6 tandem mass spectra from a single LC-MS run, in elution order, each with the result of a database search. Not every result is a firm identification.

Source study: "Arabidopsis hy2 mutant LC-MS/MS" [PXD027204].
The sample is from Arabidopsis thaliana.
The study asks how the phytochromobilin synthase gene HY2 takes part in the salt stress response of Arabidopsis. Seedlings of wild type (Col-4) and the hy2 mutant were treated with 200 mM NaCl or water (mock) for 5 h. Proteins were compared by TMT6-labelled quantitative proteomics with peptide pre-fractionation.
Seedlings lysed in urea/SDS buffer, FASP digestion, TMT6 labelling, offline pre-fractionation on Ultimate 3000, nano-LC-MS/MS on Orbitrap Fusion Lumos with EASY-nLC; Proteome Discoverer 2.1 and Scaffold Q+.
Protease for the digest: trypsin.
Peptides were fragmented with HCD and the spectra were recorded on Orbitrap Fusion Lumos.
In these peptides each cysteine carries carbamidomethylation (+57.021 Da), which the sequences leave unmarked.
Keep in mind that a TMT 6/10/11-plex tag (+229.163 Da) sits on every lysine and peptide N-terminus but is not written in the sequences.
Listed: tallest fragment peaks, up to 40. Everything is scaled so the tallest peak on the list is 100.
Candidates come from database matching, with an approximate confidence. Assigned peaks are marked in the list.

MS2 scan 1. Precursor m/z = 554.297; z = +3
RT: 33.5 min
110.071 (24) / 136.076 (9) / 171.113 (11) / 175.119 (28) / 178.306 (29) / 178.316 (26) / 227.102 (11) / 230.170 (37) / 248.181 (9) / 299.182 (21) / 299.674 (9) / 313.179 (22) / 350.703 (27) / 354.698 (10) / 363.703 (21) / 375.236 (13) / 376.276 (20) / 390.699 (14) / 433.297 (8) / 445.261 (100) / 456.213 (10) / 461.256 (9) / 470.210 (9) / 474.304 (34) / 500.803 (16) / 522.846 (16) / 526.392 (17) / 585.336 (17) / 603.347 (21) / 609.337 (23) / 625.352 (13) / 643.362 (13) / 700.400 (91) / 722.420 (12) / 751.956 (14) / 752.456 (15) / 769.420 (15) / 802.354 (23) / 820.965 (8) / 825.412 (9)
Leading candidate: unidentified

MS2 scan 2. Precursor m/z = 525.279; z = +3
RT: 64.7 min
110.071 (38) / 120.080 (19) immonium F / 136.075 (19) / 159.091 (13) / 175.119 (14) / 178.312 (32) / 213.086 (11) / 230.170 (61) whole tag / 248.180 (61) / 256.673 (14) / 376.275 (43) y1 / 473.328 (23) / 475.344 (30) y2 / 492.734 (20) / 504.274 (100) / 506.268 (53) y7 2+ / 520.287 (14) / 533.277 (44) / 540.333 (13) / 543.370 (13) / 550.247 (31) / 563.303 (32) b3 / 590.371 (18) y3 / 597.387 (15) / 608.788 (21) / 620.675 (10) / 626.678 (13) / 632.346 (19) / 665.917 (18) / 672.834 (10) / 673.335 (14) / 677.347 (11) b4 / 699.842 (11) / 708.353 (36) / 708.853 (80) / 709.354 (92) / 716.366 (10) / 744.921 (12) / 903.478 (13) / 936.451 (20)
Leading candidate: FADNLGDDVK with a sodium ion in place of a proton (+21.982 Da) (unlocalised) (prob. 90%)

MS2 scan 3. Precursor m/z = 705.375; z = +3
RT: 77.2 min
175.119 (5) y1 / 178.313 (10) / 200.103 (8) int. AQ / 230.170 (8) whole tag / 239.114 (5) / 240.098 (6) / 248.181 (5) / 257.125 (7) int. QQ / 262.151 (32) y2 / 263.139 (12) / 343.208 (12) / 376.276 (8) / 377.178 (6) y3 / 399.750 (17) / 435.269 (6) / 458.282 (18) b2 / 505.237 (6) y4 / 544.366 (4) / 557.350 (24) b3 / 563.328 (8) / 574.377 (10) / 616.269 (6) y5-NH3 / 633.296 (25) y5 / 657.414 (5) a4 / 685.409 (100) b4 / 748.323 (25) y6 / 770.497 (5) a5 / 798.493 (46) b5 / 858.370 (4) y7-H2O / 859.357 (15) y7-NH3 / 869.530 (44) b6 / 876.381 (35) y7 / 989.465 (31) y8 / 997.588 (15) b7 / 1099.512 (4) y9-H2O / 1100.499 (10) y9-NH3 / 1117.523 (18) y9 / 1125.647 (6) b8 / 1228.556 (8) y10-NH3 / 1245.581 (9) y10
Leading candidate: IDVQLAQQLQN(deam)QQDSR (prob. 99%)
Mods: deamidation on N11

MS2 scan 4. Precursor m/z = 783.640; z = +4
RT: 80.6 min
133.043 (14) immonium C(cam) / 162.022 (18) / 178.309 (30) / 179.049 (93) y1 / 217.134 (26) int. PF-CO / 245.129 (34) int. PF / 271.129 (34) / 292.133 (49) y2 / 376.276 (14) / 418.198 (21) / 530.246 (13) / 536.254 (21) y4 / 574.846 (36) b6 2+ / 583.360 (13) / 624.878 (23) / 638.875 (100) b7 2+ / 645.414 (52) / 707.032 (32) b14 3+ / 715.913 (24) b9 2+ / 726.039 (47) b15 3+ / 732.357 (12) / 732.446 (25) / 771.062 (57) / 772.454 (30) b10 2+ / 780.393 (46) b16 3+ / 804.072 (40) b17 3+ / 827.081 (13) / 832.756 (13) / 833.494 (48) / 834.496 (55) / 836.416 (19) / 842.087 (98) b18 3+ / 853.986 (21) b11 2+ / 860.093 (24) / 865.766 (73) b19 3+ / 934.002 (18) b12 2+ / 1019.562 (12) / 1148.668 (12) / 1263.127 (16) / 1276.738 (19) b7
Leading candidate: KQGFTQQPGLYCHDGYANAPFIC as its M+1 isotope (prob. 95%)
Mods: only the fixed ones

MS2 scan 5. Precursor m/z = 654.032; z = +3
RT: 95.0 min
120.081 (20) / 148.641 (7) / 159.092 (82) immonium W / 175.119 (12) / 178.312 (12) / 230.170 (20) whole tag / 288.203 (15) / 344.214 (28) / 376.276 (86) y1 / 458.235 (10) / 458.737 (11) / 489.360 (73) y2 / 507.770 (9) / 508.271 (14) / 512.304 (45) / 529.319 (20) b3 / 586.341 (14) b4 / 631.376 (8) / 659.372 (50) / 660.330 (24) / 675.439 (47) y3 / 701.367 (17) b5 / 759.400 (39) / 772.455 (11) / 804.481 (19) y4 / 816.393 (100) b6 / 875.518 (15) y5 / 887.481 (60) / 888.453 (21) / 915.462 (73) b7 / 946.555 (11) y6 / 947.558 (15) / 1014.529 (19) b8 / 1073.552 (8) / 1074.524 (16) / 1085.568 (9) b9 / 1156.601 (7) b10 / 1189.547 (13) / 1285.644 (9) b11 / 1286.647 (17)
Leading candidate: DALGN(deam)DVVAAEWLK (prob. 99%)
Mods: deamidation on N5

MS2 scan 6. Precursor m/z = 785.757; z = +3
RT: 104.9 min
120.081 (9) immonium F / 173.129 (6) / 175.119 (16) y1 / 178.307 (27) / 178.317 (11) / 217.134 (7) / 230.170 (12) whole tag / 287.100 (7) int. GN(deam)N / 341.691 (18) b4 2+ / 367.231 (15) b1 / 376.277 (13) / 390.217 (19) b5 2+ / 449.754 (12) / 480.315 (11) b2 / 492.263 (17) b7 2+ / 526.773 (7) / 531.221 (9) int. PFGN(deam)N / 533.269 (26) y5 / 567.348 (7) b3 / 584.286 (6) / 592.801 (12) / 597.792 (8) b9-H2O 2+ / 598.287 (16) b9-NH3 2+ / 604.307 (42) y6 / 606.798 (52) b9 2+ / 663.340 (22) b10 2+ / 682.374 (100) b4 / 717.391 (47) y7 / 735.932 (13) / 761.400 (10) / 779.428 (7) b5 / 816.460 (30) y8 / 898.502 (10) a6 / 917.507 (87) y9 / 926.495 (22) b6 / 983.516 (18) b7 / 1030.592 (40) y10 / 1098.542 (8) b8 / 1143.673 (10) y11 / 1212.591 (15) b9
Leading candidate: HLSDPFGN(deam)NLLTVIAGTAER (prob. 70%); or HLSDPFGNN(deam)LLTVIAGTAER (prob. 20%)